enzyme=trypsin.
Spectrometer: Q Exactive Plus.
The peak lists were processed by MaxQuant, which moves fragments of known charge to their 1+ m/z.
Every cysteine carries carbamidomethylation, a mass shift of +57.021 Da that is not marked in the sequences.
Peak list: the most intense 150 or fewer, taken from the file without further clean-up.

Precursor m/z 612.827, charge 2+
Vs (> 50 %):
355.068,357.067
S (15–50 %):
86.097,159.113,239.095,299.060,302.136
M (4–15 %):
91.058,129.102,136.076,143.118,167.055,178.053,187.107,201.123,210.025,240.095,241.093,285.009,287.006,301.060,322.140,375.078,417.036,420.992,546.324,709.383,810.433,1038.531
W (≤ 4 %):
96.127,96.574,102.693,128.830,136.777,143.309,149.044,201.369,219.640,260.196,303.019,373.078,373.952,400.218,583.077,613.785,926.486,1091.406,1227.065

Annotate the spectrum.
- y2, 260.196
- y5, 546.324
- y6, 709.383
- y7, 810.433
- b2, 187.107
- b3, 302.136
- y1-H2O, 129.102
- a2, 159.113
- internal TYG, 322.140
- internal GTQL, 400.218
- immonium L/I, 86.097
- immonium Y, 136.076

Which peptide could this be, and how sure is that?
SVDLTYGTQLK
Posterior probability: 99%

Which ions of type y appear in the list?
y2, y5, y6 and y7.

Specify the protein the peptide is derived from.
Peptidase S41 (BKM63_05905, A0A1J7BV11), residues 320 to 330; number of other genes with the same peptide: 1.